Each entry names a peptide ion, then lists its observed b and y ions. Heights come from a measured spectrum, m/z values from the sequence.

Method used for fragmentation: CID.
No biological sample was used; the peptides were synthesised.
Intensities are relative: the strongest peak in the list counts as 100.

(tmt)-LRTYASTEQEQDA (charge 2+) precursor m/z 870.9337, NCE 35
499.355	1	b2
576.317	7	b8(2+)
590.242	1	y5
640.346	9	b9(2+)
704.867	25	b10(2+)
763.466	3	b4
768.896	31	b11(2+)
820.332	1	y7
826.410	100	b12(2+)
834.503	4	b5
907.364	1	y8
921.536	2	b6
978.401	1	y9
1022.583	2	b7
1151.626	8	b8
1279.684	4	b9
1398.613	1	y12
1408.727	4	b10

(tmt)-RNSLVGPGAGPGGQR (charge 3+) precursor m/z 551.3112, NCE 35
175.119	6	y1
180.603	1	y3(2+)
193.639	1	b1(2+)
250.661	3	b2(2+)
257.640	7	y5(2+)
286.151	3	y6(2+)
294.177	12	b3(2+)
303.178	2	y2
321.670	4	y7(2+)
350.719	17	b4(2+)
360.199	3	y3
386.271	28	b1
398.707	41	y9(2+)
400.253	26	b5(2+)
417.220	9	y4
427.217	29	y10(2+)
428.764	30	b6(2+)
476.752	3	y11(2+)
477.290	16	b7(2+)
500.314	5	b2
505.801	31	b8(2+)
514.273	45	y5
533.294	24	y12(2+)
541.319	100	b9(2+)
569.830	59	b10(2+)
571.295	53	y6
576.810	2	y13(2+)
587.346	8	b3
618.357	4	b11(2+)
633.831	7	y14(2+)
642.332	16	y7
646.867	23	b12(2+)
675.378	16	b13(2+)
699.353	24	y8
700.430	17	b4
739.407	53	b14(2+)
796.406	14	y9
799.499	16	b5
853.427	23	y10
856.520	17	b6
952.496	3	y11
953.573	3	b7
1010.594	1	b8
1065.580	2	y12
1081.632	2	b9
1138.653	3	b10
1152.612	1	y13

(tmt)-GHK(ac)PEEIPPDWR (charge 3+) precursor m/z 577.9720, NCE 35
175.119	2	y1
287.192	2	b1
297.682	7	b3(2+)
335.669	12	y5(2+)
346.208	2	b4(2+)
361.198	85	y2
410.729	14	b5(2+)
424.251	12	b2
475.251	96	b6(2+)
476.225	13	y3
521.254	2	y8(2+)
531.793	100	b7(2+)
569.780	16	y9(2+)
573.278	1	y4
594.356	46	b3
654.833	4	y10(2+)
670.331	78	y5
686.359	92	b10(2+)
723.362	1	y11(2+)
779.399	5	b11(2+)
783.415	10	y6
912.457	6	y7
949.494	3	b6
1062.578	22	b7
1138.553	3	y9

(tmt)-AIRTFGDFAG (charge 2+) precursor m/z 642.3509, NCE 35
301.207	2	b1
414.291	2	b2
438.269	1	b6(2+)
495.782	100	b7(2+)
569.316	14	b8(2+)
570.393	2	b3
604.835	22	b9(2+)
613.262	3	y6
818.509	1	b5
870.410	1	y8
875.530	1	b6
983.495	2	y9
990.557	2	b7

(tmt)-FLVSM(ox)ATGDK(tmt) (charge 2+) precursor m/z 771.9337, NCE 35
376.276	100	y1
377.239	49	b1
490.323	57	b2
491.303	18	y2
548.324	24	y3
589.391	66	b3
649.372	26	y4
676.423	28	b4
720.409	23	y5
823.459	10	b5
867.444	10	y6
894.496	16	b6
954.476	49	y7
995.543	11	b7
1052.565	4	b8
1053.545	25	y8
1166.629	21	y9
1167.592	80	b9

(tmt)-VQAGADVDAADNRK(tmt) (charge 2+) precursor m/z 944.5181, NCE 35
329.239	9	b1
376.276	11	y1
457.297	13	b2
528.334	9	b3
532.377	2	y2
559.312	5	y8(2+)
585.356	5	b4
646.420	100	y3
656.393	7	b5
680.855	2	y11(2+)
716.373	2	y12(2+)
756.884	5	b13(2+)
761.447	5	y4
771.420	73	b6
780.402	4	y13(2+)
832.484	4	y5
870.488	8	b7
903.521	91	y6
985.515	84	b8
1018.548	8	y7
1056.552	6	b9
1117.616	47	y8
1127.589	5	b10
1232.643	6	y9
1242.616	76	b11
1303.680	2	y10
1356.659	2	b12
1360.702	9	y11
1431.739	9	y12
1512.760	7	b13
1559.797	6	y13